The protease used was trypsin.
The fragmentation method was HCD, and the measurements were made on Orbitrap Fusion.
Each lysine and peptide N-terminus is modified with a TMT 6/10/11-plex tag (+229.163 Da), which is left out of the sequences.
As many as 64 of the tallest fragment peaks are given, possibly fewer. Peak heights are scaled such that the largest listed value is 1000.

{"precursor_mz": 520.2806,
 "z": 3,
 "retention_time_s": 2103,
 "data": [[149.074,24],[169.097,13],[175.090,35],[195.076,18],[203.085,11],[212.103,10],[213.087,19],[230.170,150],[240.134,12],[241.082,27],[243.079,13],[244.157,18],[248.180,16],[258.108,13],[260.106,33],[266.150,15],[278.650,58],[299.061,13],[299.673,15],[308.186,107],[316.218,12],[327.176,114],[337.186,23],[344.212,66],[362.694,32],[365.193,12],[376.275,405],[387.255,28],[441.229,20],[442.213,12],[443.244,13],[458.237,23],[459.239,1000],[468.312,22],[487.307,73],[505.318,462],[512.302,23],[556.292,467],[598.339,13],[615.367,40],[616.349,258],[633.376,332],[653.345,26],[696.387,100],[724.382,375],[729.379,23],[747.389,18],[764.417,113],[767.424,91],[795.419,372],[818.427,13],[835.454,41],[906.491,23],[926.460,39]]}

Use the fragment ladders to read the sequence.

The 3+ precursor ion, m/z 520.2806, has neutral mass 1557.820 Da.

y ladder, read from the C-terminal end, beginning with water plus a proton (19.018):
y1 376.275: +357.257 = K(+229.16)
y2 505.318: +129.043 = E
y3 633.376: +128.058 = Q
y4 764.417: +131.041 = M
y5 835.454: +71.037 = A
y6 906.491: +71.037 = A
Spacing between the final y ion and MH+: 652.34 = a stretch of undetermined residues

b ions read from the N-terminal end; the starting point is a proton (1.007):
b1 344.212: +343.205 = N with the terminal +229.16
b2 459.239: +115.027 = D
b3 556.292: +97.053 = P
b4 653.345: +97.053 = P
b5 724.382: +71.037 = A
b6 795.419: +71.037 = A
b7 926.460: +131.041 = M
Going from the last b ion to the whole peptide (MH+ minus water): 614.36 = a stretch of undetermined residues

The spectrum matches NDPPAAMQEK, whose calculated mass is 1557.823 Da.

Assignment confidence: 0.99
Ion assignments:
376.275,y1
505.318,y2
633.376,y3
764.417,y4
835.454,y5
906.491,y6
344.212,b1
459.239,b2
556.292,b3
653.345,b4
724.382,b5
795.419,b6
926.460,b7
487.307,y2-H2O
244.157,y2-H2O 2+
615.367,y3-H2O
616.349,y3-NH3
308.186,y3-H2O 2+
747.389,y4-NH3
818.427,y5-NH3
441.229,b2-H2O
442.213,b2-NH3
316.218,a1
696.387,a5
767.424,a6
169.097,internal-PA
175.090,internal-AM-CO
203.085,internal-AM
213.087,internal-DP
240.134,internal-PAA
258.108,internal-QE
260.106,internal-MQ
266.150,internal-PPA
337.186,internal-PPAA
230.170,cleaved tag